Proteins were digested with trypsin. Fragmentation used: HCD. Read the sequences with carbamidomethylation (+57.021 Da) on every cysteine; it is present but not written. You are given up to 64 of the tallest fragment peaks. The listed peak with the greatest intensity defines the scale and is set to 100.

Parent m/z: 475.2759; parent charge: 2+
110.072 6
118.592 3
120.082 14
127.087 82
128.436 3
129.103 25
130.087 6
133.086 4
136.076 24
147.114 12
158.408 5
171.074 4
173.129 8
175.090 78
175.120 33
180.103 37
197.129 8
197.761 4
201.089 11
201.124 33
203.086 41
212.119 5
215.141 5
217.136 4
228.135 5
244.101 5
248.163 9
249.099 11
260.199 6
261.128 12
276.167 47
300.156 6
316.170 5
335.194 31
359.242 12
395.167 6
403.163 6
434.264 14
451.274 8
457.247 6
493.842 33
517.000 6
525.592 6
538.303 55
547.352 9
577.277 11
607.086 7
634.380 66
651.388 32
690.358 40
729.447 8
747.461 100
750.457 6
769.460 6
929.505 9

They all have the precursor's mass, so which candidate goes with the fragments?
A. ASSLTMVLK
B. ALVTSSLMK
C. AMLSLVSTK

Choose C, AMLSLVSTK. The b and y ions that match come to 3 for A, 1 for B and 9 for C.

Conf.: near certain
Assigned peaks: 129.103: y1-H2O, 130.087: y1-NH3, 147.114: y1, 175.090: a2, 203.086: b2, 248.163: y2, 316.170: b3, 335.194: y3, 434.264: y4, 547.352: y5, 634.380: y6, 747.461: y7